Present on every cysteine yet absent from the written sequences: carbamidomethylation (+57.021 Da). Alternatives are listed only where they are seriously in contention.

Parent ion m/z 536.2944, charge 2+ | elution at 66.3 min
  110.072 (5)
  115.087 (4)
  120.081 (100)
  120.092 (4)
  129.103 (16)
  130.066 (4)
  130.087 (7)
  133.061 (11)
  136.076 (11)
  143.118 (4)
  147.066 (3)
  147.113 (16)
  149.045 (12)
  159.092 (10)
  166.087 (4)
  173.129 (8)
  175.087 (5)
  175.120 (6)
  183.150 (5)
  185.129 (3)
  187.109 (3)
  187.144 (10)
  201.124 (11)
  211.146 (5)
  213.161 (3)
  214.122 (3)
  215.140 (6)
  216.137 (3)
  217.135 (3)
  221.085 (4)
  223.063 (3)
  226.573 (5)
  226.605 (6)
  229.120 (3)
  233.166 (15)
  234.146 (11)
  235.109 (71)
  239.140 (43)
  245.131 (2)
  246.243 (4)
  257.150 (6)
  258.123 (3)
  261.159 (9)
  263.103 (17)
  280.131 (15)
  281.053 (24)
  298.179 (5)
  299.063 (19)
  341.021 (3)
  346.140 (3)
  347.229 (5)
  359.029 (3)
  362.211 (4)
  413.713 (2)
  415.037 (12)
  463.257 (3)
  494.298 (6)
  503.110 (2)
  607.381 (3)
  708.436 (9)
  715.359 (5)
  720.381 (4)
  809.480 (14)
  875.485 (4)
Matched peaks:
147.113,y1 +K
234.146,y2 +S
347.229,y3 +L
494.298,y4 +F
607.381,y5 +L
708.436,y6 +T
809.480,y7 +T
263.103,b2 +DF
129.103,y1-H2O
130.087,y1-NH3
216.137,y2-H2O
239.140,y4-NH3++
346.140,b3-H2O
235.109,a2
173.129,internal-LS-CO
187.144,internal-TL-CO
201.124,internal-LS
215.140,internal-TL
233.166,internal-LF-CO
261.159,internal-LF
362.211,internal-TLF
463.257,internal-FTTL
120.081,immonium F
Likeliest peptide: DFTTLFLSK
Est. probability: 99%
Modified residues: none
Explained intensity: 62%
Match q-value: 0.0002
Neutral mass: 1070.574 Da
Order not shown by the fragments: D1-F2

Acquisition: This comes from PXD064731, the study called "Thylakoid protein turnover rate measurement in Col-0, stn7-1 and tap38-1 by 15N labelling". The sample under study is from Arabidopsis thaliana. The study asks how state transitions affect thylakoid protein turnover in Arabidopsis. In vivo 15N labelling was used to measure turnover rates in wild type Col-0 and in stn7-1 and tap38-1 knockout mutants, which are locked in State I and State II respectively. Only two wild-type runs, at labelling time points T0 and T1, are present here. Experimental condition: strain: Col-0; genotype: wild type; treatment: 15N metabolic labelling. Digest: trypsin. Instrument: Orbitrap Exploris 240; fragmentation: HCD.